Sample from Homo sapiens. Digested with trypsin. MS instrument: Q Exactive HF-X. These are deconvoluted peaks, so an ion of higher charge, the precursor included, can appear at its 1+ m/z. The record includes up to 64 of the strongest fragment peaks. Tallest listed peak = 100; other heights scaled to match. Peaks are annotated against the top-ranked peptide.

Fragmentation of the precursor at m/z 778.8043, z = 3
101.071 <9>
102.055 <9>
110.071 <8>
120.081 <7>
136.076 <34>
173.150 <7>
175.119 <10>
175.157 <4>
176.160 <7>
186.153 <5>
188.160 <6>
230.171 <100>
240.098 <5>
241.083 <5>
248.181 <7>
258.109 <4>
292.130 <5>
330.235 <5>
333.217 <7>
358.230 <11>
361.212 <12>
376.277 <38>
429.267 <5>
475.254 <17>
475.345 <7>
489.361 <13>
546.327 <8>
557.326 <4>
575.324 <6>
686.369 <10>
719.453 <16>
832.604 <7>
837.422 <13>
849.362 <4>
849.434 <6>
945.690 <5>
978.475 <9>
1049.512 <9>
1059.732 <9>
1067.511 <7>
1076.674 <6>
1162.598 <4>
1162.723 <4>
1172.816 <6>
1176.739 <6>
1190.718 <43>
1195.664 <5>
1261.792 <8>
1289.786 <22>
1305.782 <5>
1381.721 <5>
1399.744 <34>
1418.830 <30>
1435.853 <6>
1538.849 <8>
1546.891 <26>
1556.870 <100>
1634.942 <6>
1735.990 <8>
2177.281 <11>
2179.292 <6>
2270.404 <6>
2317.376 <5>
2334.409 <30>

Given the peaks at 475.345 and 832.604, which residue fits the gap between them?
Gap of 357.259 observed, consistent with residue mass 357.258 for lysine (K) with a TMT 6/10/11-plex tag.

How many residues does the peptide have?
14 amino acid residues.

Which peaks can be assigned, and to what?
cleaved tag = 230.171, y1 = 376.277, Imm-Y = 136.076, prec = 2334.409, b1 = 358.230, b4 = 686.369, Imm-Q = 101.071, Imm-E = 102.055, b7 = 1049.512, y5 = 1059.732, b6 = 978.475, y3 = 832.604, y2 = 475.345, y6 = 1172.816, b5 = 849.434, y4 = 945.690, b2 = 429.267, a1 = 330.235, b3 = 557.326, b8 = 1162.598

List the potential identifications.
(tmt)-QAQEYEALLNIK(tmt)VK(tmt)
Confidence in the match: 99%